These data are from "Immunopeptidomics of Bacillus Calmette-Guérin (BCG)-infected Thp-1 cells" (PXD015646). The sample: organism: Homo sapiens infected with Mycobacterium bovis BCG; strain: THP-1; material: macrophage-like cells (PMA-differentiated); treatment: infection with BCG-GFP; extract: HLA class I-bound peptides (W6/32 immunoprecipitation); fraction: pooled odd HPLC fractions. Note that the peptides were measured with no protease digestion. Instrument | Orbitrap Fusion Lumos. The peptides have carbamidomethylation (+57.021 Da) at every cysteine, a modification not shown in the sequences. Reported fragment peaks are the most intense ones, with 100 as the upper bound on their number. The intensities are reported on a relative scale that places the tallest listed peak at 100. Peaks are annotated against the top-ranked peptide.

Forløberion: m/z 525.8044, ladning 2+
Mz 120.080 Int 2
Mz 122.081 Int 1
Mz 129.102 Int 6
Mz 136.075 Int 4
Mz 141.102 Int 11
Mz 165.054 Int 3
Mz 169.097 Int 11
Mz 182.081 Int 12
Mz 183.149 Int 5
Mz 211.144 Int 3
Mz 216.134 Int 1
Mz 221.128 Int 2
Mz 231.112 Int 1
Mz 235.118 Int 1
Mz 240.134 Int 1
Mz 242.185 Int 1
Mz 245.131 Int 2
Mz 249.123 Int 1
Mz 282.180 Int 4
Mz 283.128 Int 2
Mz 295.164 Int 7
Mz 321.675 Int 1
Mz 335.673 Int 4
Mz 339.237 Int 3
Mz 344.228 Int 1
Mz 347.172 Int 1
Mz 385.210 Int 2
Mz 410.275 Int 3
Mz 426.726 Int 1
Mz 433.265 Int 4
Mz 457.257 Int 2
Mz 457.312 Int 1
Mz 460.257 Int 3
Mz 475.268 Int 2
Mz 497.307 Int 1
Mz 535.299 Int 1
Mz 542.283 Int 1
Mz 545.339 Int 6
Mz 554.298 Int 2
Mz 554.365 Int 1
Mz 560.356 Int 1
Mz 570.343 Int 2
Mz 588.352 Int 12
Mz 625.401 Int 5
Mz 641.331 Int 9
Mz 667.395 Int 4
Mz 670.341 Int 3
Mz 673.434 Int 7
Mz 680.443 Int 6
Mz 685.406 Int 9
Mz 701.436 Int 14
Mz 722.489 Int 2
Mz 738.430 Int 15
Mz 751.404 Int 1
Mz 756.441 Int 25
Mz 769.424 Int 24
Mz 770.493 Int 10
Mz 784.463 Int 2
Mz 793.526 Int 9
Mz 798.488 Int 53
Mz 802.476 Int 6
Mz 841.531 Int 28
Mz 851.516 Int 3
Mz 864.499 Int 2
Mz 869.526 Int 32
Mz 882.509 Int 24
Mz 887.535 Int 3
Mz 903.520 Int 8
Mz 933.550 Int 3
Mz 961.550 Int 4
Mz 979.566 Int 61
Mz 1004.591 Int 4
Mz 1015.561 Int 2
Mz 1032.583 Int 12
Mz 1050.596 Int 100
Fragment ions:
y1 +Y: 182.081
y2 +I: 295.164
y4 +KM: 554.298
y5 +S: 641.331
y6 +K: 769.424
y7 +L: 882.509
y8 +P: 979.566
b2 +AP: 169.097
b3 +L: 282.180
b4 +K: 410.275
b5 +S: 497.307
b6 +K: 625.401
b7 +M: 756.441
b8 +I: 869.526
y7-H2O: 864.499
y8-H2O: 961.550
b7-H2O: 738.430
b8-H2O: 851.516
a2: 141.102
a8: 841.531
precursor: 1050.596
int(PL-CO): 183.149
int(PL): 211.144
int(KS): 216.134
int(LK): 242.185
int(MI): 245.131
int(PLK): 339.237
int(KSK): 344.228
int(SKM): 347.172
int(LKSK): 457.312
int(SKMI): 460.257
int(KSKM): 475.268
int(PLKSK): 554.365
int(PLKSKM): 685.406
Imm-Y: 136.075
ID: APLKSKMIY
Certainty: 99%
Chemical formula: C49H83N11O12S
Precursor mass error: -0.1 ppm
Backbone bonds with an ion: 8 of 8